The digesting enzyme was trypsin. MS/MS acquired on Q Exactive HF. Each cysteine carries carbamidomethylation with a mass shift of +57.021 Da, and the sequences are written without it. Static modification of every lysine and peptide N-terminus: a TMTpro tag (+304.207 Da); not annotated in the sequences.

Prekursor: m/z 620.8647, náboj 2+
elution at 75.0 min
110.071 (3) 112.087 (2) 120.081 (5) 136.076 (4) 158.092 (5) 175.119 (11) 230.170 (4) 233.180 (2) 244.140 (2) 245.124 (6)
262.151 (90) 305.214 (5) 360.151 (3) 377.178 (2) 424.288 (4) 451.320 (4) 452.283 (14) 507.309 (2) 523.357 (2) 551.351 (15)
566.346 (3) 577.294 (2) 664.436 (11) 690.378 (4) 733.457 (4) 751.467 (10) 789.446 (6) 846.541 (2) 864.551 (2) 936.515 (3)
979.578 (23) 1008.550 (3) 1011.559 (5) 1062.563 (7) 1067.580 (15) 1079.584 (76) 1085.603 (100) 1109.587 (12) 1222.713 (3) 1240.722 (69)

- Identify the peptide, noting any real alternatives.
  FVLSLDSR
Confidence: very high, 99%

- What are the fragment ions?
  imm(R-17) (112.09), imm(F) (120.08), y1-17 (158.09), y1 (175.12), y2-18 (244.14), y2-17 (245.12), y2 (262.15), cleaved tag (305.21), y3-17 (360.15), y3 (377.18), a1 (424.29), b1 (452.28), a2 (523.36), b2 (551.35), y5 (577.29), b3 (664.44), y6 (690.38), b4-18 (733.46), b4 (751.47), y7 (789.45), b5-18 (846.54), b5 (864.55), b6 (979.58), p (1240.72)

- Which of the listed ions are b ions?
  b1, b2, b3, b4, b5 and b6.

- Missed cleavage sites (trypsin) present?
  No missed sites.

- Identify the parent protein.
  Dedicator of cyto-kinesis 3 (Dock3, F1M4N6), residues 769 to 776 (shared; other genes: 1).

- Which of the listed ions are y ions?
  y1, y2, y3, y5, y6 and y7.